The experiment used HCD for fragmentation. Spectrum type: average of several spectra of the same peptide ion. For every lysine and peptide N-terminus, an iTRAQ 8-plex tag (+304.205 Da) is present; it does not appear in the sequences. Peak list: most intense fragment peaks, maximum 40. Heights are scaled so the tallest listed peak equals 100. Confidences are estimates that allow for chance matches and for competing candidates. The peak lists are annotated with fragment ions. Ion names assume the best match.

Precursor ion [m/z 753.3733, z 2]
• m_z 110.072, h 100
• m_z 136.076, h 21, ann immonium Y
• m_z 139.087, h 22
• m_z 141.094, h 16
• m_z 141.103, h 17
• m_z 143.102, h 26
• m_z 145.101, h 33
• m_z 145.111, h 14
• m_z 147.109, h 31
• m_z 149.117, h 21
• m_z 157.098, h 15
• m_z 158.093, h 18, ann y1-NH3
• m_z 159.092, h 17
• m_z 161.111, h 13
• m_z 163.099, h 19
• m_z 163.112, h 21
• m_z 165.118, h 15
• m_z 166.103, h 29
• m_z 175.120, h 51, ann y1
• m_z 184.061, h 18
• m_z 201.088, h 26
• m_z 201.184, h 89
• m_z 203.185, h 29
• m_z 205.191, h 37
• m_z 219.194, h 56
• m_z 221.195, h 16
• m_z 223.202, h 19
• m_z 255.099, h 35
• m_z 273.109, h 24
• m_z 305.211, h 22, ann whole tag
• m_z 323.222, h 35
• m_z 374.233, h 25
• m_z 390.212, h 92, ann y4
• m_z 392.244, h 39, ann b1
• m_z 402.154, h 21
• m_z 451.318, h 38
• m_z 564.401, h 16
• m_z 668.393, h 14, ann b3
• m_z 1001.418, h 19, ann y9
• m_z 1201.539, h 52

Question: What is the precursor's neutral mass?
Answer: With 1.00728 as the proton mass, (m/z − 1.00728) × 2 = 1504.732 Da.

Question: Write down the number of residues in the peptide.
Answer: Length: 11 residues.

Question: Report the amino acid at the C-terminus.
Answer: Arginine [R].

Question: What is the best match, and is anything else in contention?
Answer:
1) SIYMMADSGAR (confident, 99%)

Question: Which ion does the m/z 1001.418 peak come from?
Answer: Assignment for m/z 1001.418: y9, i.e. the last 9 residues (YMMADSGAR), charge 1+.

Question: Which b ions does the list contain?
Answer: b1 and b3.

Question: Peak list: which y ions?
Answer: y1, y4 and y9.

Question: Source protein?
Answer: DNA-directed RNA polymerase subunit beta' (rpoC, P0A8T7), residues 721 to 731.